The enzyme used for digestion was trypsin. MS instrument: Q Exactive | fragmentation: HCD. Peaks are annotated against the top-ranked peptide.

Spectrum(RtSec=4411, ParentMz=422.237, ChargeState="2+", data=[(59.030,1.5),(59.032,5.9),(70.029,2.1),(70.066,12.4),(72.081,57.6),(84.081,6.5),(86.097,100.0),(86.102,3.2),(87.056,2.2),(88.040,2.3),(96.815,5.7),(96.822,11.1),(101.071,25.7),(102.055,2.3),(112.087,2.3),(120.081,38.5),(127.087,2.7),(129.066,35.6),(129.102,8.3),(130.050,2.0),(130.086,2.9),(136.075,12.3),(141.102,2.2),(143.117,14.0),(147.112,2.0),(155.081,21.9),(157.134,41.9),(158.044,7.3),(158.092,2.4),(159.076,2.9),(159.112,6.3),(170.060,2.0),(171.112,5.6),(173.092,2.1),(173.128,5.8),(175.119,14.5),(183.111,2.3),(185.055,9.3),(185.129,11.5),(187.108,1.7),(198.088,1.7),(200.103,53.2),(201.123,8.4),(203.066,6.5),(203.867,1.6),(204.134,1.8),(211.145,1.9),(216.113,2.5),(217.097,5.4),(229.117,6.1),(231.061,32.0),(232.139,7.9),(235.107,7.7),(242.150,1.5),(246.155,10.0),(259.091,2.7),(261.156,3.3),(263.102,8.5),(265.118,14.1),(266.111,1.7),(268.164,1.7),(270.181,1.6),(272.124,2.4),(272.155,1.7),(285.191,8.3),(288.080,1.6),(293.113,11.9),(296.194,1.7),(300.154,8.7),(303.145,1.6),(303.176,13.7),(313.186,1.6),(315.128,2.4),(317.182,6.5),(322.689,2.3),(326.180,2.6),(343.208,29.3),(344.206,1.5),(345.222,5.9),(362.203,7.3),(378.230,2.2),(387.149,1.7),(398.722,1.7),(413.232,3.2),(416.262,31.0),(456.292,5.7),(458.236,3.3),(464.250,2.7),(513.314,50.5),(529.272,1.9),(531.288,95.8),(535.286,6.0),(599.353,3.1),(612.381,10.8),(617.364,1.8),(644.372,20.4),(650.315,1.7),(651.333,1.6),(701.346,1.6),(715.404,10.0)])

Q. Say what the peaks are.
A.
ion	m/z
Imm-L/I	86.097
y4	531.288
b2	200.103
y3	416.262
a1	101.071
y5	644.372
y1	175.119
y6	715.404
internal ALD	300.154
a3	285.191
parent-18^2	413.232
y1-17	158.092
Imm-D	88.040
Imm-R-17	112.087
y5^2	322.689
b3	313.186

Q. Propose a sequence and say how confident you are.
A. QALDQIR
ID confidence: 0.95
Runners-up: none found

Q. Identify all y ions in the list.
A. y1, y3, y4, y5 and y6.

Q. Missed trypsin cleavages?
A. Missed sites: 0.

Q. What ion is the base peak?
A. Peak m/z 86.097 -> Imm-L/I: the immonium ion of leucine or isoleucine.